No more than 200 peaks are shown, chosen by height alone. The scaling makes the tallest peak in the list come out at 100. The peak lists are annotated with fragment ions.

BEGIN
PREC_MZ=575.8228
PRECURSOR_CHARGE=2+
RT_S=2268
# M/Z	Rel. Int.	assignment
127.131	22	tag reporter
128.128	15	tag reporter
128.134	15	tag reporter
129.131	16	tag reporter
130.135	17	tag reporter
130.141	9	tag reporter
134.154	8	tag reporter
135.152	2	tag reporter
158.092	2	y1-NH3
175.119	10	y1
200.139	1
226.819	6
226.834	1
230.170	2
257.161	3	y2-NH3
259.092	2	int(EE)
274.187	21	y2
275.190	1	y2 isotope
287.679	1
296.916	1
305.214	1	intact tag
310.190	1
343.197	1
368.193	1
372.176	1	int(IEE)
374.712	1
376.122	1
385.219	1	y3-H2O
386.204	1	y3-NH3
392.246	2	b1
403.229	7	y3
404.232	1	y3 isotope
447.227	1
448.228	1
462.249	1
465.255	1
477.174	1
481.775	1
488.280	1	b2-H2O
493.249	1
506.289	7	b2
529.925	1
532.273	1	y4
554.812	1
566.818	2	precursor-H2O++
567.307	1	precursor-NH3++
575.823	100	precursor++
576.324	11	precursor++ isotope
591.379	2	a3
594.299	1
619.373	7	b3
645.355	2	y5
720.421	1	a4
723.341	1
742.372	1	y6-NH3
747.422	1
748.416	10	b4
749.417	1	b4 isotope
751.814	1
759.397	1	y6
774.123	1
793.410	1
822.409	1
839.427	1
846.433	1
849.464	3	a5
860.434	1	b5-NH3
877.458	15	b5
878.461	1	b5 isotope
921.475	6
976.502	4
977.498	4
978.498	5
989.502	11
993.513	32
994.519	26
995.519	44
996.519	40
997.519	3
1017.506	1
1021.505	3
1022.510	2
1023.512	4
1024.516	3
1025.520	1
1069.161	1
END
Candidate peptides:
1. [TMTpro]-SNIEEVR	high
Formula: C42[13C]7H84N12[15N]2O17
Monoisotopic mass: 1149.6314 Da
Precursor error: -0.3 ppm
Matched intensity: 60%
Backbone bonds with an ion: 6 of 6
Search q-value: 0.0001

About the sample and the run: Enzyme: trypsin. Mass spectrometer: Orbitrap Fusion Lumos.